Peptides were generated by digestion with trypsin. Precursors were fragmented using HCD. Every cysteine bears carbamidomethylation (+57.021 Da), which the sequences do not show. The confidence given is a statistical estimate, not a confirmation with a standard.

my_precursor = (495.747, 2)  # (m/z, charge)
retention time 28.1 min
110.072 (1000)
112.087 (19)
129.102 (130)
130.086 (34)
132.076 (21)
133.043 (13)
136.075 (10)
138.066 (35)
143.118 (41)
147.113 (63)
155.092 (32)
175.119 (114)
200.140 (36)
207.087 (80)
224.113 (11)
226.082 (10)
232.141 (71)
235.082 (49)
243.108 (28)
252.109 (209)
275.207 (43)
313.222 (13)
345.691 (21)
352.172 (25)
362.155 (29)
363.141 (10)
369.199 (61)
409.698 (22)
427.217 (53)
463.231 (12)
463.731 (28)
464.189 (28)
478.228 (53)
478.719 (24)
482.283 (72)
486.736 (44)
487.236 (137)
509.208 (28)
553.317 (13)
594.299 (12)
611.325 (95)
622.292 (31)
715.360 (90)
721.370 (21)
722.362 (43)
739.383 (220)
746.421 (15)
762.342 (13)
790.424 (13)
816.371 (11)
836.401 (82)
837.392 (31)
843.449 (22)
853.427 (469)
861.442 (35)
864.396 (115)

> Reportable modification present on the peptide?
None to report.

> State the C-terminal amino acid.
Arginine (R).

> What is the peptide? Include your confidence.
  HNQELHGR, high

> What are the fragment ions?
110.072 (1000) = immonium H
112.087 (19) = immonium R-NH3
129.102 (130) = ?
130.086 (34) = ?
132.076 (21) = ?
133.043 (13) = ?
136.075 (10) = ?
138.066 (35) = ?
143.118 (41) = ?
147.113 (63) = ?
155.092 (32) = ?
175.119 (114) = y1
200.140 (36) = ?
207.087 (80) = ?
224.113 (11) = a2
226.082 (10) = ?
232.141 (71) = y2
235.082 (49) = b2-NH3
243.108 (28) = int(NQ)
252.109 (209) = b2
275.207 (43) = ?
313.222 (13) = ?
345.691 (21) = ?
352.172 (25) = a3
362.155 (29) = b3-H2O
363.141 (10) = b3-NH3
369.199 (61) = y3
409.698 (22) = ?
427.217 (53) = y7^2+
463.231 (12) = ?
463.731 (28) = ?
464.189 (28) = ?
478.228 (53) = ?
478.719 (24) = ?
482.283 (72) = y4
486.736 (44) = precursor-H2O^2+
487.236 (137) = precursor-NH3^2+
509.208 (28) = b4
553.317 (13) = ?
594.299 (12) = y5-NH3
611.325 (95) = y5
622.292 (31) = b5
715.360 (90) = ?
721.370 (21) = y6-H2O
722.362 (43) = y6-NH3
739.383 (220) = y6
746.421 (15) = ?
762.342 (13) = ?
790.424 (13) = ?
816.371 (11) = b7
836.401 (82) = y7-NH3
837.392 (31) = ?
843.449 (22) = ?
853.427 (469) = y7
861.442 (35) = ?
864.396 (115) = ?

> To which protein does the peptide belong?
TRIO and F-actin-binding protein (TRIOBP, Q9H2D6), residues 2243 to 2250.

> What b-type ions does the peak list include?
b2, b4, b5 and b7.

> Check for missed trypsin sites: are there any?
Missed sites: 0.